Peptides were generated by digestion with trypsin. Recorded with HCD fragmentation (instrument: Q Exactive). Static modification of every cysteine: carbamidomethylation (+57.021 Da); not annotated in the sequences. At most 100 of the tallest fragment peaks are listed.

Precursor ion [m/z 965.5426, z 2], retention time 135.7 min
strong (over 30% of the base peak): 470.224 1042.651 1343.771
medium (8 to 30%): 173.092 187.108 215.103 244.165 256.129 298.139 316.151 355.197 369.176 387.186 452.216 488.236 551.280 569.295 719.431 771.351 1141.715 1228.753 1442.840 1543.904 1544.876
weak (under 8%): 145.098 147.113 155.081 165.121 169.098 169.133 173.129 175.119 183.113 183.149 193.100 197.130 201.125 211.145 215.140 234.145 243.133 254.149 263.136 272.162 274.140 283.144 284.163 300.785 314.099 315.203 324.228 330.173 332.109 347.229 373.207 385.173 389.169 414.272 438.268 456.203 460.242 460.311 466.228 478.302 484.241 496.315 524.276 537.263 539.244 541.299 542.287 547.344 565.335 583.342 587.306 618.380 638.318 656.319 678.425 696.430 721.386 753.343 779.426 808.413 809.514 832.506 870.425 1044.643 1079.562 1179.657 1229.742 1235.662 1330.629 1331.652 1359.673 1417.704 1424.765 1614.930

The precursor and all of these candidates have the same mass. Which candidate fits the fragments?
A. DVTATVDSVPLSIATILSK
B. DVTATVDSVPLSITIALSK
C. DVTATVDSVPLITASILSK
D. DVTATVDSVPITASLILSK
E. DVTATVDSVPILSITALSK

C, sequence DVTATVDSVPLITASILSK.

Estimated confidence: near certain
Peak labels: 147.11 [y1], 234.15 [y2], 347.23 [y3], 460.31 [y4], 547.34 [y5], 618.38 [y6], 719.43 [y7], 832.51 [y8], 1042.65 [y10], 1141.72 [y11], 1228.75 [y12], 1343.77 [y13], 1442.84 [y14], 1543.90 [y15], 1614.93 [y16], 215.10 [b2], 316.15 [b3], 387.19 [b4], 488.24 [b5], 587.31 [b6], 298.14 [b3-H2O], 369.18 [b4-H2O], 470.22 [b5-H2O], 569.30 [b6-H2O], 771.35 [b8-H2O], 870.43 [b9-H2O], 187.11 [a2], 460.24 [a5], 145.10 [int TA-CO], 155.08 [int TA-H2O], 169.13 [int VP-CO], 173.09 [int TA], 173.13 [int VT-CO], 183.11 [int VT-H2O], 183.15 [int PL-CO], 197.13 [int VP], 201.13 [int VT], 211.15 [int PL], 215.14 [int IT], 254.15 [int VTA-H2O], 256.13 [int TAT-H2O], 272.16 [int VTA], 274.14 [int TAT], 284.16 [int SVP], 324.23 [int PLI], 373.21 [int VTAT], 496.32 [int PLITA], 583.34 [int PLITAS]
Further peaks fit a co-eluting peptide: LGAPVSSGLSDLFDLTSGVGTLSGSYVAPK (3+, m/z 965.84): 244.17 [y2], 315.20 [y3], 414.27 [y4], 438.27 [b5], 721.39 [y7], 1235.66 [y13], 1359.67 [b14]